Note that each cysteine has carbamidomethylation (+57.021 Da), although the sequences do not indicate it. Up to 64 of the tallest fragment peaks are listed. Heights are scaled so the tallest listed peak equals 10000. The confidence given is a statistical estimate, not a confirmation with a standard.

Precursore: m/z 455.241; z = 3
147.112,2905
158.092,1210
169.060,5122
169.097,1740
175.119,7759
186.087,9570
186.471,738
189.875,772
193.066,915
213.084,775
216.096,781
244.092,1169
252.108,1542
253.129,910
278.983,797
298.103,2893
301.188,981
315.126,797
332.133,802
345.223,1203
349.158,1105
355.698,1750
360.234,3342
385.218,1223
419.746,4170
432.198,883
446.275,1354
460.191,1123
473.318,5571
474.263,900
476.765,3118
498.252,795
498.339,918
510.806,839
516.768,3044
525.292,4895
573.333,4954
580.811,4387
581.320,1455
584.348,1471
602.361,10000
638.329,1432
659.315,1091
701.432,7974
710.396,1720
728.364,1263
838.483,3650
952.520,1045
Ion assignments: 147.112 (y1 +K), 360.234 (y3 +GR), 473.318 (y4 +L), 602.361 (y5 +E), 701.432 (y6 +V), 838.483 (y7 +H), 419.746 (y7²⁺), 952.520 (y8 +N), 476.765 (y8²⁺), 525.292 (y9²⁺ +P), 186.087 (b2 +AN), 315.126 (b3 +E), 584.348 (y5-H2O), 580.811 (y10-H2O²⁺), 638.329 (y11-NH3²⁺), 169.060 (b2-NH3), 298.103 (b3-NH3), 158.092 (a2), 216.096 (internal NE-CO), 244.092 (internal NE), 252.108 (internal NH), 349.158 (internal PNH)
Best candidate: ANEPNHVELGRK (confidence 99%)
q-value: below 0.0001; Protein: Vacuolar protein sorting-associated protein 18 homolog (VPS18, Q9P253); Location: 84-95

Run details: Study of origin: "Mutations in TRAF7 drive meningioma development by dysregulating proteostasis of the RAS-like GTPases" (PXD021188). The origin of the sample is Homo sapiens. The proteins underwent trypsin digestion. Acquisition was done on Q Exactive HF.